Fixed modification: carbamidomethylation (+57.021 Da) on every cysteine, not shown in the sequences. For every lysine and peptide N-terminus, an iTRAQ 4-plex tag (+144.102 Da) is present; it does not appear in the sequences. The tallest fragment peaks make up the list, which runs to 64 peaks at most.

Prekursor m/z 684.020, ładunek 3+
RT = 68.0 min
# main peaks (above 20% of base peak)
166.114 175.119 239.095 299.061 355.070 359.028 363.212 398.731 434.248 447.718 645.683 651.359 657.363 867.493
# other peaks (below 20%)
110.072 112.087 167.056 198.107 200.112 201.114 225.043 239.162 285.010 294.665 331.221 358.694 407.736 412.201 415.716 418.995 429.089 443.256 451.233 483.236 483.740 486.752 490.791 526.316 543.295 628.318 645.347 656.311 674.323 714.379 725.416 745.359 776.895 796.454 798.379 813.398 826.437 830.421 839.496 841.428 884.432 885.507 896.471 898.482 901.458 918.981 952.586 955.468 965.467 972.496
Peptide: RVGS[+79.9663]AGAAALAAGGAGGAERR - confident, 99%
Molecular formula: C77[13C]3H141N31[15N]O29P
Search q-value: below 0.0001
Protein match: Cytoplasmic dynein 2 intermediate chain 2 (Dync2i2, Q5U4F6)
Organism: Mus musculus
Neutral mass: 2049.038 Da
Order not shown by the fragments: R1-A7, G17-E19
Marked peaks:
m/z 175.12: y1
m/z 331.22: y2
m/z 166.11: y2++
m/z 294.67: y5++
m/z 645.35: y6
m/z 358.69: y7++
m/z 830.42: y9
m/z 415.72: y9++
m/z 901.46: y10
m/z 451.23: y10++
m/z 972.50: y11
m/z 486.75: y11++
m/z 543.30: y12++
m/z 412.20: b7++
m/z 447.72: b8++
m/z 965.47: b9
m/z 483.24: b9++
m/z 628.32: y6-NH3
m/z 813.40: y9-NH3
m/z 884.43: y10-NH3
m/z 955.47: y11-NH3
m/z 776.90: y19-H3PO4++
m/z 826.44: y20-H3PO4++
m/z 526.32: b4-H3PO4
m/z 725.42: b7-H3PO4
m/z 363.21: b7-H3PO4++
m/z 796.45: b8-H3PO4
m/z 398.73: b8-H3PO4++
m/z 867.49: b9-H3PO4
m/z 434.25: b9-H3PO4++
m/z 490.79: b10-H3PO4++
m/z 651.36: parent-H3PO4+++
m/z 112.09: immonium R-NH3
m/z 483.74: b9++ isotope

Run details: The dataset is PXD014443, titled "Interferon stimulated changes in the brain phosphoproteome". Source species: Mus musculus. Sample conditions: material: primary astrocytes; extract: singly phosphorylated peptides; fraction: 2. Digested with trypsin. Acquired on Q Exactive.